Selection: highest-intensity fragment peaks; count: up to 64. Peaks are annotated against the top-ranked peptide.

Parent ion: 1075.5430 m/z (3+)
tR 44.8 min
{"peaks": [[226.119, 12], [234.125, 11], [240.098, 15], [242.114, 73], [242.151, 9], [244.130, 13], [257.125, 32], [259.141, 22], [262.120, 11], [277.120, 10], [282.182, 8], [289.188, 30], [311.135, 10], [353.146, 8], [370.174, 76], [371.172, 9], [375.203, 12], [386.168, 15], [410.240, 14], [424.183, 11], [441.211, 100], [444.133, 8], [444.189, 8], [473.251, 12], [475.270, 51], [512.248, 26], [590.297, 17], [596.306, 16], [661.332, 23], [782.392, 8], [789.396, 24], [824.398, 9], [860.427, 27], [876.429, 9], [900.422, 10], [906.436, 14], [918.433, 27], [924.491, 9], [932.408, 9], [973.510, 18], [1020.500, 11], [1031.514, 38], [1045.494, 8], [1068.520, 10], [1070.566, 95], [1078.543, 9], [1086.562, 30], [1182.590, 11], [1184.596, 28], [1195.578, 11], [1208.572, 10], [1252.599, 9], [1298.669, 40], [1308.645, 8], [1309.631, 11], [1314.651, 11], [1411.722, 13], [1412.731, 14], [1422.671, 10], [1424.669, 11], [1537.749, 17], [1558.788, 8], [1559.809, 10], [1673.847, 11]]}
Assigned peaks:
y3 +AAK 289.188
y4 +W 475.270
y5 +D 590.297
y6 +A 661.332
y7 +Q 789.396
y8 +A 860.427
y9 +L 973.510
y10 +P 1070.566
y11 +N 1184.596
y12 +N 1298.669
y13 +I 1411.722
y14 +F 1558.788
b11 1309.631
b12 +D 1424.669
b3-NH3 311.135
int PLA 282.182
int NFI 375.203
int QAAD 386.168
int PLAQ 410.240
int ADWA 444.189
int PLAQAD 596.306
y13+i 1412.731
Proposed peptide: AQQAADK[Carboxymethyl]YLYVDKNFINNPLAQADWAAK (unlikely, 30%) or AQQAADKYLYVDK[Carboxymethyl]NFINNPLAQADWAAK (unlikely, 5%) or none of these (likely, 65%)
Neutral mass: 3223.607 Da

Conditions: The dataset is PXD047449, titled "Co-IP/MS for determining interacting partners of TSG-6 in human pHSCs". Species sampled: Homo sapiens. Recorded for this sample: material: primary hepatic stellate cells; treatment: vehicle (PBS); time: 2 h; extract: anti-His tag co-immunoprecipitation. The proteins had been digested by trypsin. Spectra were recorded on Orbitrap Fusion using HCD fragmentation.